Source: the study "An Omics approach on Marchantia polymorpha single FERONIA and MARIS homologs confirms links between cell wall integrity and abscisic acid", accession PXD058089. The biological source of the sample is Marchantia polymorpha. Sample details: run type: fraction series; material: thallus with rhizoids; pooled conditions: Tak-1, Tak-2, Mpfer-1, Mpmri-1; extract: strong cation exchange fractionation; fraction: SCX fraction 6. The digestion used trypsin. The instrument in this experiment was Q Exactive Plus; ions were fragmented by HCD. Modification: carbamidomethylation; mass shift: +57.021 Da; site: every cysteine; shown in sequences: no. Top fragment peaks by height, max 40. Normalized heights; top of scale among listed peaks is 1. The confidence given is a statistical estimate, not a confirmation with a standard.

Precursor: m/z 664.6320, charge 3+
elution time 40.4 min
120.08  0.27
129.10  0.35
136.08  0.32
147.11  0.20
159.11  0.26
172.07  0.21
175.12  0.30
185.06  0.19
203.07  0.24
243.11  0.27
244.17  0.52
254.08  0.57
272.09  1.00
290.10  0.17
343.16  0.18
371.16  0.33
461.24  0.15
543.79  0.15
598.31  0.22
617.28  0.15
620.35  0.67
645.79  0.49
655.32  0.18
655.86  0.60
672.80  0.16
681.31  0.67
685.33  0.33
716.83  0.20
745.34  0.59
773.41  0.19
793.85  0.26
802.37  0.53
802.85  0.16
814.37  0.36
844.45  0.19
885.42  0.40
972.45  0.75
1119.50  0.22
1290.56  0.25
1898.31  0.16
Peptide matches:
* DSSVNGAAGNFSAESHQASR (high, 99%)
Modifications: none | Mass error: +0.6 ppm | Backbone bonds with an ion: 16 of 19 | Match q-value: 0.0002 | Order not fixed by the main ion series: D1-S2, Q17-S19
Identified fragments:
ion	m/z
y1	175.12
y4	461.24
y5	598.31
y6	685.33
y7	814.37
y8	885.42
y9	972.45
y10	1119.50
y11^2+	617.28
y12	1290.56
y12^2+	645.79
y13^2+	681.31
y14^2+	716.83
y15^2+	745.34
y16^2+	802.37
b2	203.07
b3	290.10
y13-17^2+	672.80
y16-17^2+	793.85
b2-18	185.06
b3-18	272.09
b4-18	371.16
int(NG)	172.07
int(NGA)	243.11
imm F	120.08